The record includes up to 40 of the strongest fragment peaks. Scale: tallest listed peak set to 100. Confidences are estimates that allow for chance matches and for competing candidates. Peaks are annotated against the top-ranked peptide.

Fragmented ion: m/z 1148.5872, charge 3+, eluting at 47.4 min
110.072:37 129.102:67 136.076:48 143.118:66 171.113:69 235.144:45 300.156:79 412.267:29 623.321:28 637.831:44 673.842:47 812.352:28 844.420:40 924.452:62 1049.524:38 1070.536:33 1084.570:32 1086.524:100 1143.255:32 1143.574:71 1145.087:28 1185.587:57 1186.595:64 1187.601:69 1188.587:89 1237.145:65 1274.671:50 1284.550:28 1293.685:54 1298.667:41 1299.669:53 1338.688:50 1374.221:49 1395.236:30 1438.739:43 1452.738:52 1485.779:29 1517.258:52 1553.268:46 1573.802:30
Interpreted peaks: 412.267 (y3 +HKK), 844.420 (y7), 1086.524 (y9 +NQ), 1185.587 (y10 +V), 1298.667 (y11 +L), 171.113 (b2 +AV), 300.156 (b3 +E), 129.102 (y1-H2O), 1338.688 (b12-NH3), 1438.739 (b13-H2O), 143.118 (a2), 110.072 (immonium H), 1186.595 (y10 isotope), 1187.601 (y10 2nd isotope), 1299.669 (y11 isotope)
Best match: AVELEDLNETIKTMSDGISVLVNQSSEEHKK
P(correct): 0.60
Observed mass: 3442.740 Da

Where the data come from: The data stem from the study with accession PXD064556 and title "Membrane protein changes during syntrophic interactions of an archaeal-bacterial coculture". Organisms in this study: Nitratidesulfovibrio vulgaris str. Hildenborough and Methanococcus maripaludis S2. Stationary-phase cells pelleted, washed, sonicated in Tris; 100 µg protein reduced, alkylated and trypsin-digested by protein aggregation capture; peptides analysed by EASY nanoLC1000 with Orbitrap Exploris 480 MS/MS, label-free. Recorded for this sample: treatment: monoculture; material: whole cells; medium: CCMA medium, anaerobic, 37 °C; time: stationary phase. The digestion used trypsin. The instrument in this experiment was Orbitrap Exploris 480; ions were fragmented by HCD.